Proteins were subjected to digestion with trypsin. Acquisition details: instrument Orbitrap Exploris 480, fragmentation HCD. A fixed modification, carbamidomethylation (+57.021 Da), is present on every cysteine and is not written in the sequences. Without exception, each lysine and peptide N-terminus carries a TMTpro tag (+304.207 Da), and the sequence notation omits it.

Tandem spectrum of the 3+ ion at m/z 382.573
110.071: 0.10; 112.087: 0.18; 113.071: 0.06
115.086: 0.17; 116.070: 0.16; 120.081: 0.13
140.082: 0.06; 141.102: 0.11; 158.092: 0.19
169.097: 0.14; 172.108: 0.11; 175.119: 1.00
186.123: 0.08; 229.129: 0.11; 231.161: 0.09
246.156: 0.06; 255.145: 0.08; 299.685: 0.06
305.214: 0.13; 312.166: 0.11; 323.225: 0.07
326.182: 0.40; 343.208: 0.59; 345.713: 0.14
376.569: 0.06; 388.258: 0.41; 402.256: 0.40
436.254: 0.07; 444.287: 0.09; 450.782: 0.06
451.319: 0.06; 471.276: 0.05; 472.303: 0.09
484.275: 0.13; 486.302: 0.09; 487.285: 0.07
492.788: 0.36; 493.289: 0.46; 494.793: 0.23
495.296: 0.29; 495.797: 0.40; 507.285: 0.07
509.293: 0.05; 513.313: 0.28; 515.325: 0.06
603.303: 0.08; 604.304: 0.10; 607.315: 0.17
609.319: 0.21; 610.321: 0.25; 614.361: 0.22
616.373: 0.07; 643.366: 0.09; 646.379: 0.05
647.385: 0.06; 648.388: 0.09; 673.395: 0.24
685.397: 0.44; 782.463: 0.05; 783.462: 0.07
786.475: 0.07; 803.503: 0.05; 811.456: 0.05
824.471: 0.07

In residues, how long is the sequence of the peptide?
8 residues.

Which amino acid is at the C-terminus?
Arginine, i.e. R.

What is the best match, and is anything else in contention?
RATGIPAR
Reliability: firm, 99%

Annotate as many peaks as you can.
Imm-R-NH3 112.087, internal PA-CO 141.102, y1-NH3 158.092, internal PA 169.097, y3²⁺ 172.108, y1 175.119, y2-NH3 229.129, b1²⁺ 231.161, y2 246.156, cleaved tag 305.214, y3-NH3 326.182, y3 343.208, b4²⁺ 345.713, p-H2O³⁺ 376.569, b5²⁺ 402.256, b6²⁺ 450.782, b7²⁺ 486.302, y5 513.313, b2-NH3 515.325, y6 614.361, b3-NH3 616.373, b4-NH3 673.395, y7 685.397, b5-NH3 786.475, b5 803.503